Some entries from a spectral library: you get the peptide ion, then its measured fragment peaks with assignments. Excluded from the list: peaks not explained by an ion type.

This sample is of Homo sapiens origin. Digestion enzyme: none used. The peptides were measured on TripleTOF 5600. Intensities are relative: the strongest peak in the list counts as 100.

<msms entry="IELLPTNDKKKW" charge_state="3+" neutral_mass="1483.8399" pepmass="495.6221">
<moz>86.099 159.092 215.138 243.134 257.199 333.197 356.217 565.316 589.384 677.390 684.364 919.498 998.541 1016.545 1111.634 1129.643 1242.718 1353.741 1371.769</moz>
<abundance>34 4 32 44 4 4 4 14 4 5 5 4 5 100 5 20 83 11 34</abundance>
<annotation>"imm(L/I)" "imm(W)" "a2" "b2" "internal KK" "y2" "b3" "y9++" "y4" "y11-H2O++" "internal PTNDKK" "y7" "y8-H2O" "y8" "y9-H2O" "y9" "y10" "y11-H2O" "y11"</annotation>
</msms>
Estimated confidence: high

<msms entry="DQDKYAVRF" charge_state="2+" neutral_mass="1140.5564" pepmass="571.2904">
<moz>244.094 359.124 421.263 492.291 655.357 783.450 898.472 976.494 1008.532 1009.516 1026.545 1141.568</moz>
<abundance>4 2 3 11 26 14 14 4 7 3 8 100</abundance>
<annotation>"b2" "b3" "y3" "y4" "y5" "y6" "y7" "b8" "y8-H2O" "y8-NH3" "y8" "precursor"</annotation>
</msms>
Estimated confidence: high

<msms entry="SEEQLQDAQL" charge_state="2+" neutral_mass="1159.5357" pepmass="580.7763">
<moz>189.089 217.084 260.160 346.130 474.183 557.258 570.239 587.277 697.305 830.348 901.385</moz>
<abundance>50 99 76 51 100 24 33 90 24 46 57</abundance>
<annotation>"a2" "b2" "y2" "b3" "b4" "y5-NH3" "b5-NH3" "b5" "b6-H2O" "b7" "b8"</annotation>
</msms>
Estimated confidence: high